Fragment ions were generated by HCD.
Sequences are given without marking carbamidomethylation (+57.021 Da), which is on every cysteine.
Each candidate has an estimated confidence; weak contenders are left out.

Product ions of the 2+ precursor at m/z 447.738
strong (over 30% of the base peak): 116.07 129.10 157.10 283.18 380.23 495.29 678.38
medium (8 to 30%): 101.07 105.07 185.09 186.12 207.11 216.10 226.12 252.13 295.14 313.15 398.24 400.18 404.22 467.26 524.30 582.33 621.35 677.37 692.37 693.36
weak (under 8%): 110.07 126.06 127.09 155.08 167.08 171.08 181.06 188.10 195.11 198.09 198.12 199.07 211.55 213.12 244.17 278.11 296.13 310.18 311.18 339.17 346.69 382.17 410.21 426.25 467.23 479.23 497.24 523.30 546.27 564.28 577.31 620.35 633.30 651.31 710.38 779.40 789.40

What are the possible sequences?
1) SPQSPPGKP (confident, 99%)

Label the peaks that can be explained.
y1 116.07; y2 244.17; y4 398.24; y5 495.29; y6 582.33; y7 710.38; y8(2+) 404.22; b2 185.09; b3 313.15; b4 400.18; b5 497.24; b7 651.31; b8 779.40; y3-H2O 283.18; y4-H2O 380.23; y7-H2O 692.37; y7-NH3 693.36; y7-H2O(2+) 346.69; b2-H2O 167.08; b3-H2O 295.14; b3-NH3 296.13; b4-H2O 382.17; b5-H2O 479.23; b7-H2O 633.30; a2 157.10; int. PG-CO 127.09; int. PG 155.08; int. GK 186.12; int. QS-CO 188.10; int. PP 195.11; int. QS-H2O 198.09; int. PQ-CO 198.12; int. QS 216.10; int. PQ 226.12; int. PPG 252.13; int. SPPG 339.17; int. PQSP 410.21; int. PQSPPG 564.28; immonium Q 101.07

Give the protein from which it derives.
Basic salivary proline-rich protein 1 (PRB1, P04280), residues 272 to 280.

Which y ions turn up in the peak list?
y1, y2, y4, y5, y6, y7 and y8.